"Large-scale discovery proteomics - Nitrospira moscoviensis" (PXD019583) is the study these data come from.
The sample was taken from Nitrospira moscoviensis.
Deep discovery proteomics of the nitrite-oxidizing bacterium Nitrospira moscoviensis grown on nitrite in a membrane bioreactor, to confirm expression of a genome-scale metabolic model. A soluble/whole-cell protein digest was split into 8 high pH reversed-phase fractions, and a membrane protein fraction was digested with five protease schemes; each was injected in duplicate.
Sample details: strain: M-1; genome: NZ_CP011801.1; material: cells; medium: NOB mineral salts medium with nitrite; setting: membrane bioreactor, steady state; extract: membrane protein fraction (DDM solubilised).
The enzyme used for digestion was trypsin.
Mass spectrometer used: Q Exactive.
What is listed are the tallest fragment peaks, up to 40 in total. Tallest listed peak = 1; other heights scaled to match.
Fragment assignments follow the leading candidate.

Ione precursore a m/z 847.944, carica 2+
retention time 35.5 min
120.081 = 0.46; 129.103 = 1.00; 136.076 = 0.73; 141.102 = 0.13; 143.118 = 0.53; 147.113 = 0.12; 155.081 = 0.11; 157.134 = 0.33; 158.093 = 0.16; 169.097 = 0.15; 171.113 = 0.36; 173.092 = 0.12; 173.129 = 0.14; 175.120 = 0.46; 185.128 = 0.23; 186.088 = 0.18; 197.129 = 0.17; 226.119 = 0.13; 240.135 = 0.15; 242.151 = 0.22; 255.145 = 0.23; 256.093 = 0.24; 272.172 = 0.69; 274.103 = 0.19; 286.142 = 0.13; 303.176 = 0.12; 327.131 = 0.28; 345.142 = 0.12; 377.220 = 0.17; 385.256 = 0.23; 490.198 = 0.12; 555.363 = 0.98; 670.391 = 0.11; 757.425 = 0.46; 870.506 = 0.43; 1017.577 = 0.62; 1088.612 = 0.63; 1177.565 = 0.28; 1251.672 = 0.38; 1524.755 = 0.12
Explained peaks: {"120.081": "immonium F", "136.076": "immonium Y", "143.118": "a2", "158.093": "y1-NH3", "171.113": "b2", "175.120": "y1", "255.145": "y2-NH3", "256.093": "internal-DGT-H2O", "272.172": "y2", "274.103": "internal-DGT", "286.142": "b3", "385.256": "y3", "555.363": "y5", "670.391": "y6", "757.425": "y7", "870.506": "y8", "1017.577": "y9", "1088.612": "y10", "1251.672": "y11"}
Peptide candidates: {"AVDGTYAFLSDGIIPR": "secure"}
Explained intensity: 65% | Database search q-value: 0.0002 | From protein: Putative Acyl-CoA dehydrogenase (NITMOv2_0068, A0A0K2G6F5) | Residues: 624-639 | Protein's organism: Nitrospira moscoviensis | Neutral mass: 1693.873 Da | Stretches of unproven order: A1-V2, G4-T5, G12-I13